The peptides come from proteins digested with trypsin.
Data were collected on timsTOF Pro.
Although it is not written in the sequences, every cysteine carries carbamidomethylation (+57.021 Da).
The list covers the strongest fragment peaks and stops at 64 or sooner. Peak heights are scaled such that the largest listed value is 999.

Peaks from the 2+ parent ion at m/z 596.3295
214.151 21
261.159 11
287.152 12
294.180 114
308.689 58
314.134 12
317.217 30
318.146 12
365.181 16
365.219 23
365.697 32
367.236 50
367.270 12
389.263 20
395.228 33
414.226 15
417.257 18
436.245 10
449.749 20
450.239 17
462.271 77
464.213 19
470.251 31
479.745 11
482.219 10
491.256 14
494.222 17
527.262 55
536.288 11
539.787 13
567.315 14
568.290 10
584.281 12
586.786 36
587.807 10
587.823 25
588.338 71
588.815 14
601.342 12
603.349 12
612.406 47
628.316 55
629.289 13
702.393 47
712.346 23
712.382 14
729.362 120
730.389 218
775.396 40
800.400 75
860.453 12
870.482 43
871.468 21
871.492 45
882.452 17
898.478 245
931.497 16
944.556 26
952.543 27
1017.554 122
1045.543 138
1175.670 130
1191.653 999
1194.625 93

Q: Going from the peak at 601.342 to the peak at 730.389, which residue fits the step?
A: Gap of 129.047 observed, consistent with residue mass 129.043 for glutamate (E).

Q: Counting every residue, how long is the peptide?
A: It contains 10 residues.

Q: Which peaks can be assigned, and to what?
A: 294.180 y2, 365.219 y3, 462.271 y4, 775.396 y7, 931.497 y8, 539.787 y9++, 261.159 b2, 417.257 b3, 601.342 b5, 730.389 b6, 365.697 b6++, 414.226 b7++, 898.478 b8, 1045.543 b9, 287.152 y5-H2O++, 712.382 b6-H2O, 389.263 a3, 702.393 a6, 870.482 a8, 1017.554 a9, 587.823 precursor-NH3++, 1191.653 precursor, 314.134 internal-PSE, 629.289 internal-PSEPAF, 871.492 a8 M+1

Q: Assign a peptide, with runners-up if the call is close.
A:
- LFRPSEPAFK, probability 99%

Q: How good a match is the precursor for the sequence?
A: Error in ppm: -0.3 (calculated m/z 596.3297).

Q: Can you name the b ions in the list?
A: b2, b3, b5, b6, b7, b8 and b9.

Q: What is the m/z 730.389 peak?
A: m/z 730.389 is assigned as b6, that is, the first 6 residues (LFRPSE), charge 1+.